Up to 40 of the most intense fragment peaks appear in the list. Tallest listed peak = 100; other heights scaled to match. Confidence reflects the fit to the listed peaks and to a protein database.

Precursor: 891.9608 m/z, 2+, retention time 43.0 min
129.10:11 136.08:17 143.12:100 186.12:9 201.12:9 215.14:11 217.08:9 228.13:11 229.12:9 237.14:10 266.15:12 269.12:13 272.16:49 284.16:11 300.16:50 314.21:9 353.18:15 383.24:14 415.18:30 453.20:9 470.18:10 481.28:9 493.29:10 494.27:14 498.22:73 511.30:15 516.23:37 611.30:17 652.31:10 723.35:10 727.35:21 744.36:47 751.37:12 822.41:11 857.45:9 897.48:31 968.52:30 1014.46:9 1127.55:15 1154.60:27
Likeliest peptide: [+57.0215]-LEDTLWAGLTDQHVK
Match probability: 75%
Ions assigned: 129.10 = y1-H2O, 143.12 = a1, 215.14 = TL internal, 217.08 = DT internal, 237.14 = HV internal, 272.16 = a2, 300.16 = b2, 383.24 = y3, 415.18 = b3, 493.29 = y4-H2O, 494.27 = y4-NH3, 498.22 = b4-H2O, 511.30 = y4, 516.23 = b4, 611.30 = b5-H2O, 897.48 = y8, 968.52 = y9, 1154.60 = y10

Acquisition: Conditions of this sample: genotype: wild type. Protease used: trypsin. The spectra were recorded with HCD fragmentation.